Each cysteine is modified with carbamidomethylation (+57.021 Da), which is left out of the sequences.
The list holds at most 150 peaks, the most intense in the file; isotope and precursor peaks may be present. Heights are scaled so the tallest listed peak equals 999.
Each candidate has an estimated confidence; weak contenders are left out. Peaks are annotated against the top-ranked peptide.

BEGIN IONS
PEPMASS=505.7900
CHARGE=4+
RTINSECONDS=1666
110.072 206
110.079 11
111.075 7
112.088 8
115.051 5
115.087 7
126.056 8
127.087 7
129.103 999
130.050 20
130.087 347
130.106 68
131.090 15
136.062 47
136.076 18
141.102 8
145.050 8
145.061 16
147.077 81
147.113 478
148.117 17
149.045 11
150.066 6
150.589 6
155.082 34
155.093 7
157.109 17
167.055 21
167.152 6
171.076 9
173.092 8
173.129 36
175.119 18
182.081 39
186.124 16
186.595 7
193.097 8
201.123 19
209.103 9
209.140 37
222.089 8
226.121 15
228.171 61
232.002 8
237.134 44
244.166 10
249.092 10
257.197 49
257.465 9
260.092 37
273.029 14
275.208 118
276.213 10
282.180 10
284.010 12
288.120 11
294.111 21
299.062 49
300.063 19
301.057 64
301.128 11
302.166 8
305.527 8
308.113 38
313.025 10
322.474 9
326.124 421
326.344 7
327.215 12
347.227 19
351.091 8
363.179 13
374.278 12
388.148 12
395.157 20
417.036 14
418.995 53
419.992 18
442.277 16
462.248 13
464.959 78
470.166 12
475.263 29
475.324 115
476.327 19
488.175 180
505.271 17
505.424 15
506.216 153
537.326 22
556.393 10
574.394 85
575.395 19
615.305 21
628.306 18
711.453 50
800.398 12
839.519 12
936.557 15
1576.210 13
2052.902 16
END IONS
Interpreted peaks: 147.113: y1+, 275.208: y2+, 374.278: y3+, 475.324: y4+, 574.394: y5+, 711.453: y6+, 839.519: y8+, 936.557: y9+, 327.215: b3+, 129.103: y1-H2O+, 130.087: y1-NH3+, 257.197: y2-H2O+, 347.227: y6-H2O++, 537.326: b5-NH3+, 226.121: internal PGA, 363.179: internal PGAH, 462.248: internal PGAHV, 110.072: imm H, 112.088: imm R-NH3, 111.075: imm H 13C, 130.106: y1-H2O+ 13C, 131.090: y1-NH3+ 13C, 148.117: y1+ 13C, 276.213: y2+ 13C, 476.327: y4+ 13C, 575.395: y5+ 13C
Interpretation: RAVAREESGKPGAHVTVKK
P(correct): 99%
Could also be: n/a
Modifications: none; Molecular formula: C86H150N30O26; Explained intensity: 56%; Bond coverage: 9 of 18; Organism: Homo sapiens; Precursor neutral mass: 2019.131 Da

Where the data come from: The origin of the sample is Homo sapiens. Recorded for this sample: strain: HEK293T; material: cells; method: Q Exactive, data-dependent MS/MS. Peptides were generated by digestion with trypsin. Peptide fragmentation: HCD.